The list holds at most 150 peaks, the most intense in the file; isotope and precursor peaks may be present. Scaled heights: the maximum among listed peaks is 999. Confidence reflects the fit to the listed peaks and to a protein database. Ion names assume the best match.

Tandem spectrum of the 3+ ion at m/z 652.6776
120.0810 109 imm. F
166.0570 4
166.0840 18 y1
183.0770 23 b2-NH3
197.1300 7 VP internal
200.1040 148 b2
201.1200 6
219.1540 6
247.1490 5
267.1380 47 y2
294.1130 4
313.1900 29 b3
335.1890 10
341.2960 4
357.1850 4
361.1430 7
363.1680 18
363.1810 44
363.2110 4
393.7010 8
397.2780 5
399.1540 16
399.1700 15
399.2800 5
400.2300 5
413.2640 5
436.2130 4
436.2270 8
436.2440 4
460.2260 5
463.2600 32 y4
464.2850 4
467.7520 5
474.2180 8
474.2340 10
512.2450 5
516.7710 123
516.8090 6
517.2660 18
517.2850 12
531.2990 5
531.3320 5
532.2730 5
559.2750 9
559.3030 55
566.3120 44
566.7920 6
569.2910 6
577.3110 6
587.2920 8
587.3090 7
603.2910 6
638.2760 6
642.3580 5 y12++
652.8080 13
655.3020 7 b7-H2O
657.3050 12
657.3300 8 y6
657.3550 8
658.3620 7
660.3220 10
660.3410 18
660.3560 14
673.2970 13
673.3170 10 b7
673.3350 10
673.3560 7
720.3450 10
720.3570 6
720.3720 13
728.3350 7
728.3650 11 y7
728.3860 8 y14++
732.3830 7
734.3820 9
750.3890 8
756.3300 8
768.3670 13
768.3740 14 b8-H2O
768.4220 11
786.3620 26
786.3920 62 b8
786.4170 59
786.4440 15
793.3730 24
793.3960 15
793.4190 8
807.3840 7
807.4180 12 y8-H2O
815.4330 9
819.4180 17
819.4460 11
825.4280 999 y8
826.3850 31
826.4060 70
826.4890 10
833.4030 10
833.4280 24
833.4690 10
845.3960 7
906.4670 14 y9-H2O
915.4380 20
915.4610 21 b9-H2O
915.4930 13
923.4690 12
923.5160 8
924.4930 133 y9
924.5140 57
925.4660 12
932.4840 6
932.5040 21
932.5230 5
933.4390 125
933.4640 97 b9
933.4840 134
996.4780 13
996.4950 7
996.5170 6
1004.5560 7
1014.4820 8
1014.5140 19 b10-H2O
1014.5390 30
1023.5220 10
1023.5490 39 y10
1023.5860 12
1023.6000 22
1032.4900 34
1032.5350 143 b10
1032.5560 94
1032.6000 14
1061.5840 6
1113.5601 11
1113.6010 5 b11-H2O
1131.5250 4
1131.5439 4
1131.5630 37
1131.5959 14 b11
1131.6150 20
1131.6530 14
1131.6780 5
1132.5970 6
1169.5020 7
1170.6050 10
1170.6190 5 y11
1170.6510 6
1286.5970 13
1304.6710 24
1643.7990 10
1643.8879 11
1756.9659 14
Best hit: AQLSTGDIFVVPAGHPVTF
Confidence: 0.50
Could also be: AQLSTGDLFVVPAGHPVTF (prob. 0.50)
I/L variants: identical fragment masses.

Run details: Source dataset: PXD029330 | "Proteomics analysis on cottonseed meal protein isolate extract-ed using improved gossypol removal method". The sample was sourced from Gossypium hirsutum. Recorded for this sample: material: cottonseed meal protein isolate; treatment: gossypol removal (phosphoric acid in ethanol). Enzyme used for proteolysis: trypsin. For these measurements the instrument was TripleTOF 6600.